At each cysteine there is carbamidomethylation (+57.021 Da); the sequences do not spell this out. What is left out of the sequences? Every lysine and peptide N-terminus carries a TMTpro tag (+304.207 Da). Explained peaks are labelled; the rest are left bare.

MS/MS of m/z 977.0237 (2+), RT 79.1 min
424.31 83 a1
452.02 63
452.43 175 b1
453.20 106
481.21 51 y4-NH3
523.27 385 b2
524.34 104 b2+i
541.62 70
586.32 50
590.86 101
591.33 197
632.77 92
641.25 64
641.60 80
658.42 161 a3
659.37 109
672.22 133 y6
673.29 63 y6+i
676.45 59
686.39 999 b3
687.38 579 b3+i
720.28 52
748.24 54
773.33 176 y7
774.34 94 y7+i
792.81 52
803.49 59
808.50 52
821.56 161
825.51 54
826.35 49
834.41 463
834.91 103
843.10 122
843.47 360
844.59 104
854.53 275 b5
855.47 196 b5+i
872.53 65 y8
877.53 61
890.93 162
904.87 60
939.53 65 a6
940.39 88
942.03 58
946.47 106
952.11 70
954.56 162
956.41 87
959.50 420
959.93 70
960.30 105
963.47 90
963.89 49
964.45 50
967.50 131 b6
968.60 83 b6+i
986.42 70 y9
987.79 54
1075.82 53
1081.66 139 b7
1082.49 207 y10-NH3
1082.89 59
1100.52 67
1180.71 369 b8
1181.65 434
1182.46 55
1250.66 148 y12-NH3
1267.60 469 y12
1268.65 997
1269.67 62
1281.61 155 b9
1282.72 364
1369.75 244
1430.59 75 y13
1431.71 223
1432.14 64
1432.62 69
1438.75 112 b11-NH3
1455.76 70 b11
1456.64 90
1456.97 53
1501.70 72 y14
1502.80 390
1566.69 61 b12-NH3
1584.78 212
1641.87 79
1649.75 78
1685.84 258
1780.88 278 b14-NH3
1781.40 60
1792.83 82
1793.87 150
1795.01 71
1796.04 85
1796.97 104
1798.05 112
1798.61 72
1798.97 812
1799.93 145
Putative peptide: FAYPAINVTSSQTLH, near certain, 99%
Modified residues: only the fixed ones; Monoisotopic mass: 1952.0328 Da; Matched intensity: 38%; Bond coverage: 9 of 14; Measured neutral mass: 1952.033 Da; Residues whose order the peaks leave open: P4-A5, Q12-H15

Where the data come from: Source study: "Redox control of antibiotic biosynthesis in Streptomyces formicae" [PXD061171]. The sample was taken from Streptomyces formicae. The sample: material: whole-cell biomass; medium: SFM agar; time: 5 days growth. Protein cleavage by trypsin. MS/MS on Orbitrap Eclipse, fragmentation by CID. Fragments were measured at unit resolution, so match them within 0.5 m/z.